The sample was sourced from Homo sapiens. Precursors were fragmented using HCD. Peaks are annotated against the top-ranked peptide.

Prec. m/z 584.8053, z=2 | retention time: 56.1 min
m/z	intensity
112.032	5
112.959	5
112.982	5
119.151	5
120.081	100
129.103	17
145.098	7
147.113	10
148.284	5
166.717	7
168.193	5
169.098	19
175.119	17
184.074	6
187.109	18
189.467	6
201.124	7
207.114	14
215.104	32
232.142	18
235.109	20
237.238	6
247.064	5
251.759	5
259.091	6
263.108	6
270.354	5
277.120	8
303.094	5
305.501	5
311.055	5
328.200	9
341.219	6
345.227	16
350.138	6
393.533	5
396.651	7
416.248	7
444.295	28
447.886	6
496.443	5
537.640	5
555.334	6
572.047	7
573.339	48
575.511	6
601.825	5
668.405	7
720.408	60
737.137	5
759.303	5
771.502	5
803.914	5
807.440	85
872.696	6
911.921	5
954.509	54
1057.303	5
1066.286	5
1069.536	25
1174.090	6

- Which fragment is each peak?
  175.119 [y1 +R] | 232.142 [y2 +G] | 345.227 [y3 +I] | 444.295 [y4 +V] | 573.339 [y5 +E] | 720.408 [y6 +F] | 807.440 [y7 +S] | 954.509 [y8 +F] | 1069.536 [y9 +D] | 215.104 [b2 +VD] | 328.200 [y3-NH3] | 187.109 [a2] | 207.114 [int FS-CO] | 235.109 [int FS] | 277.120 [int FE] | 350.138 [int DFS] | 120.081 [immonium F]

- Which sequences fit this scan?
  {"VDFSFEVIGR": "near certain, 99%"}

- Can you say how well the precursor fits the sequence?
  The calculated value is m/z 584.8035, and the resulting error is +3.1 ppm.